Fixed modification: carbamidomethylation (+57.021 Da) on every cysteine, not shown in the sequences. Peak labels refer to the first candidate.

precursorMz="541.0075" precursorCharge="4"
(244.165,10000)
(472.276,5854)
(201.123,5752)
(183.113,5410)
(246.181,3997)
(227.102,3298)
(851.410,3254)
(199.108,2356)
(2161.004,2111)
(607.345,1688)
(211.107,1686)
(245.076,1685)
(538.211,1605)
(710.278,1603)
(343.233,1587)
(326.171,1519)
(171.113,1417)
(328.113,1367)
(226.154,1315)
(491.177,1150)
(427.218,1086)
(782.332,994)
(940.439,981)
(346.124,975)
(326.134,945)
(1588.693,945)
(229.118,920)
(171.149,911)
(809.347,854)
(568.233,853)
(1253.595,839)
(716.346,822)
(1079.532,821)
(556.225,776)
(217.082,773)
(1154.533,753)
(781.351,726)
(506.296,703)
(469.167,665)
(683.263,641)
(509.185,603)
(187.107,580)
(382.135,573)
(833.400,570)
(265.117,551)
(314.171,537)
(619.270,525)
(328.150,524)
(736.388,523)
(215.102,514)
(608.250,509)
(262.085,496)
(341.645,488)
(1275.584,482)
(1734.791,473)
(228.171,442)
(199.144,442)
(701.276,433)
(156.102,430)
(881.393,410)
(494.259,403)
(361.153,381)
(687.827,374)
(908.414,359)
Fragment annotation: -
Call: no peptide assigned
Measured neutral mass: 2160.001 Da

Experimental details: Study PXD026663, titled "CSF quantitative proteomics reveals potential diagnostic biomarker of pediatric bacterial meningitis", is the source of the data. The sample derives from Homo sapiens. Sample details: material: cerebrospinal fluid. Proteins were digested with trypsin. What were the spectra measured on? Q Exactive. Processing: isotope clusters collapsed and converted to charge 1; other peaks left as measured.